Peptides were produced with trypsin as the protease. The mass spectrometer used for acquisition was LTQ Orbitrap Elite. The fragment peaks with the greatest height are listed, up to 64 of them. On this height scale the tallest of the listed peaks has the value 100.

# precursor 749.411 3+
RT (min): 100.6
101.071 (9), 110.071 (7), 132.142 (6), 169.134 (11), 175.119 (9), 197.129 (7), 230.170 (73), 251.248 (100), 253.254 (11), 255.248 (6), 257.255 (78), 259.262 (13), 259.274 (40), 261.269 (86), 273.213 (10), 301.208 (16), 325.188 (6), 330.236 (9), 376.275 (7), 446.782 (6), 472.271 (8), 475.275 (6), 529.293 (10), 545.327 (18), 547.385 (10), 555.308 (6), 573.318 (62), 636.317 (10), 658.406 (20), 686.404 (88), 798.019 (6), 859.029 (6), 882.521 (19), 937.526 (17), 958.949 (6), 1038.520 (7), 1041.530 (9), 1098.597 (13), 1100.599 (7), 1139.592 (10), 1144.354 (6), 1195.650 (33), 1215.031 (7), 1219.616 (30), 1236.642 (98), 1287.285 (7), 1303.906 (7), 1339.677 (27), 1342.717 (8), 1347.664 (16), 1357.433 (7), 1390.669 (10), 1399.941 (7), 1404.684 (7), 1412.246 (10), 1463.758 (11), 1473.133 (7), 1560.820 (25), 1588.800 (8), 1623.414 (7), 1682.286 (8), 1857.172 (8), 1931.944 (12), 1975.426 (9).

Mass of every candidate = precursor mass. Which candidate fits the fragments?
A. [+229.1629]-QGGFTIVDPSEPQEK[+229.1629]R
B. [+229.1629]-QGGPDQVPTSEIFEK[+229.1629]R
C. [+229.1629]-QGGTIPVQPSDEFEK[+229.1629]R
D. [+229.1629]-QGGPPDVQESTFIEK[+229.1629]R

C, namely [+229.1629]-QGGTIPVQPSDEFEK[+229.1629]R.

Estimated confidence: 99%
Assigned peaks: 101.071 immonium Q; 175.119 y1; 230.170 tag ion; 325.188 int(PVQ); 330.236 a1; 472.271 b3; 545.327 a4; 555.308 b4-H2O; 573.318 b4; 658.406 a5; 686.404 b5; 882.521 b7; 937.526 y5; 1139.592 y7; 1219.616 y8-NH3; 1236.642 y8; 1347.664 y9-NH3; 1463.758 y10; 1560.820 y11